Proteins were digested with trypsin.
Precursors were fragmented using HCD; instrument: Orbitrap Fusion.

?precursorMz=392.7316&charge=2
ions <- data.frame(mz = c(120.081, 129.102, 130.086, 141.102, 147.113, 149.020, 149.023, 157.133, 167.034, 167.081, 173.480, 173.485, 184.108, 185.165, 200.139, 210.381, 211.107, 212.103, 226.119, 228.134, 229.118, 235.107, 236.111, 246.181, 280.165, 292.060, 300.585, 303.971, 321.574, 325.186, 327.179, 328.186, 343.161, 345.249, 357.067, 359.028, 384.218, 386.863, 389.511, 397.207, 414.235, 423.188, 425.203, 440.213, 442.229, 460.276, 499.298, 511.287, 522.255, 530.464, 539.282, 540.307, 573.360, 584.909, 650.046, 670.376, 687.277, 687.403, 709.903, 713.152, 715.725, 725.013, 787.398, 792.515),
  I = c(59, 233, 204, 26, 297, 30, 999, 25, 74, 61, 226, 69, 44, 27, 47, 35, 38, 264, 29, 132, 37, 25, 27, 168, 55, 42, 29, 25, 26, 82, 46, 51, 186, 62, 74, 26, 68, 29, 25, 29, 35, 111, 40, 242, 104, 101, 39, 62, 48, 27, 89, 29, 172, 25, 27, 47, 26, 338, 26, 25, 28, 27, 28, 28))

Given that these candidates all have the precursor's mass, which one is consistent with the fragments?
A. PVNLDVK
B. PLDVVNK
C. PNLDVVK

Select C (PNLDVVK).

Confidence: 99%
Marked peaks: 687.403 y_6; 147.113 y_1; 212.103 b_2; 440.213 b_4; 129.102 y_1-H2O; 130.086 y_1-NH3; 343.161 int(NLD); 573.360 y_5; 246.181 y_2; 228.134 int(NL); 423.188 b_4-NH3; 442.229 int(NLDV); 460.276 y_4; 539.282 b_5; 325.186 b_3; 384.218 parent-NH3++; 511.287 a_5; 345.249 y_3; 328.186 int(LDV); 522.255 b_5-NH3; 200.139 int(NL-CO); 670.376 y_6-NH3; 184.108 a_2; 229.118 int(LD)